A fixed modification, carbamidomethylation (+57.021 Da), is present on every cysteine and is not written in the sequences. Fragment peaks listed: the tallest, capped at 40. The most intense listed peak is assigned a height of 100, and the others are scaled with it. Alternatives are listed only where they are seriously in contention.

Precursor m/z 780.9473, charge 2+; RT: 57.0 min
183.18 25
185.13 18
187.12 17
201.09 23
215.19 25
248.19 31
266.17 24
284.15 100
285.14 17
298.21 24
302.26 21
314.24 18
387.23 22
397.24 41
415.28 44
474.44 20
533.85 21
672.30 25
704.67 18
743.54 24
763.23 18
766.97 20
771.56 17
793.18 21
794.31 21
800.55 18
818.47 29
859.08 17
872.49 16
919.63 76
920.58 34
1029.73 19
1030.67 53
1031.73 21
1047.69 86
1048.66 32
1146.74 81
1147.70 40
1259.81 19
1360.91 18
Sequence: VTTLVQTNTELITK (99%)
Error: +1.9 ppm | Explained intensity: 72% | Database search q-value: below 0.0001 | From protein: Trichohyalin, putative (TGME49_242790, S8GPD1) | Location: 1037-1050
Fragment assignments:
284.15	b3-18
1047.69	y9
1146.74	y10
919.63	y8
1030.67	y9-17
415.28	b4
397.24	b4-18
1147.70	y10 iso1
920.58	y8 iso1
1048.66	y9 iso1
248.19	y2
818.47	y7
183.18	b2-18
743.54	b7
201.09	b2
1031.73	y9-17 iso1
302.26	b3
474.44	y4
1029.73	y9-18
1259.81	y11
1360.91	y12
800.55	y7-18
704.67	y6

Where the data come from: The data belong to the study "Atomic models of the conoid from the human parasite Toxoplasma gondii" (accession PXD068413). The origin of the sample is Toxoplasma gondii. enzyme=trypsin. Instrument = Orbitrap Eclipse. Fragments were measured at unit resolution, so match them within 0.5 m/z.